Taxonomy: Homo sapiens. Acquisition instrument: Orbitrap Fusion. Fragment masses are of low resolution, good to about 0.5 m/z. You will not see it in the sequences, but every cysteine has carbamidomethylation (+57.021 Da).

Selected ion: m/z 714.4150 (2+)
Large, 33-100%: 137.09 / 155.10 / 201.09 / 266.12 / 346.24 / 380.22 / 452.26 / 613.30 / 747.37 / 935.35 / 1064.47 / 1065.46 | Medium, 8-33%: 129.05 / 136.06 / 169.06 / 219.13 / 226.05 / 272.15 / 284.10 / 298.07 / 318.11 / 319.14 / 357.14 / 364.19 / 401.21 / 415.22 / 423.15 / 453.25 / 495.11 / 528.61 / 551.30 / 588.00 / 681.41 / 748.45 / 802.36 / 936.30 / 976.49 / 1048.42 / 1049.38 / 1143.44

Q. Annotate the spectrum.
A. y1 155.10; y2 284.10; y4 452.26; y5 551.30; y7 747.37; y10 1064.47; b3 364.19; b6 681.41; b9 976.49; y1-H2O 137.09; y2-H2O 266.12; b2-NH3 219.13; b3-H2O 346.24; Imm-Y 136.06; y4 isotope 453.25; y7 isotope 748.45; y10 isotope 1065.46

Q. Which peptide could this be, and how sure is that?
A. {"K[Label:13C(6)15N(2)]VQPGYPVVPAEK[Label:13C(6)15N(2)]": 0.99}

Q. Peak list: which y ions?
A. y1, y2, y4, y5, y7 and y10.

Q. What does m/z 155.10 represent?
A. The peak at m/z 155.10 comes from y1, that is, the last residue (K), charge 1+.

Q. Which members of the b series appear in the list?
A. b3, b6 and b9.

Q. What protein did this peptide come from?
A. A-kinase anchor protein 1, mitochondrial (AKAP1, Q92667), residues 177 to 189.